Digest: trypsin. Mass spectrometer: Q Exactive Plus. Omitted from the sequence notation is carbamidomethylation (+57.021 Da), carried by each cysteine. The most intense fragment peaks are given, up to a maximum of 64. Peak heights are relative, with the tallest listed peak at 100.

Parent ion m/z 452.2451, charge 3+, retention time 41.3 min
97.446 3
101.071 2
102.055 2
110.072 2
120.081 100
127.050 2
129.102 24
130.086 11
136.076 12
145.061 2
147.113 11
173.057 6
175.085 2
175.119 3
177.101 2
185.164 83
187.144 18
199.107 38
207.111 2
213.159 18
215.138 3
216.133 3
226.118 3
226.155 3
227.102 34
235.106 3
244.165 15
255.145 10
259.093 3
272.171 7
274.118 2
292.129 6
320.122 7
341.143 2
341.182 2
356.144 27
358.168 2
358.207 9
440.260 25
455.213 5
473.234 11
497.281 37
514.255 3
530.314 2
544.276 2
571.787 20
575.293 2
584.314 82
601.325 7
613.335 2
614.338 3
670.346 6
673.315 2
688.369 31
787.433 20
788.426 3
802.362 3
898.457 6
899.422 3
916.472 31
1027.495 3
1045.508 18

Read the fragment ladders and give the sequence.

The precursor appears at m/z 452.2451 with charge 3+; its neutral mass is 1353.713 Da.

y ladder, starting at 19.018 for water plus a proton, read from the C-terminus:
y1 147.113: +128.095 = K
y2 244.165: +97.052 = P
y3 358.207: +114.042 = N
y4 473.234: +115.027 = D
y5 601.325: +128.091 = K
y6 688.369: +87.044 = S
y7 787.433: +99.064 = V
y8 916.472: +129.039 = E
y9 1045.508: +129.036 = E
Taking the last y ion from MH+ leaves 309.21 = residues not identified by this step

Together the steps give {309.21}EEVSKDNPK, with each open stretch written as its mass.

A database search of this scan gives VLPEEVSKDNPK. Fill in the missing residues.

309.21 Da is VLP, whose residues add up to 309.205.
Peptide mass: 1353.714 Da (calculated).

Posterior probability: 99%
Ion assignments: 102.055 imm E, 129.102 y1-18, 130.086 y1-17, 147.113 y1, 185.164 a2, 199.107 int. PE-28, 213.159 b2, 216.133 int. SK, 226.155 y2-18, 227.102 int. PE, 244.165 y2, 259.093 int. EE, 341.182 y3-17, 356.144 int. PEE, 358.168 int. KDN, 358.207 y3, 455.213 int. PEEV, 473.234 y4, 514.255 y9-18^2+, 571.787 y10^2+, 601.325 y5, 670.346 y6-18, 688.369 y6, 787.433 y7, 898.457 y8-18, 916.472 y8, 1027.495 y9-18, 1045.508 y9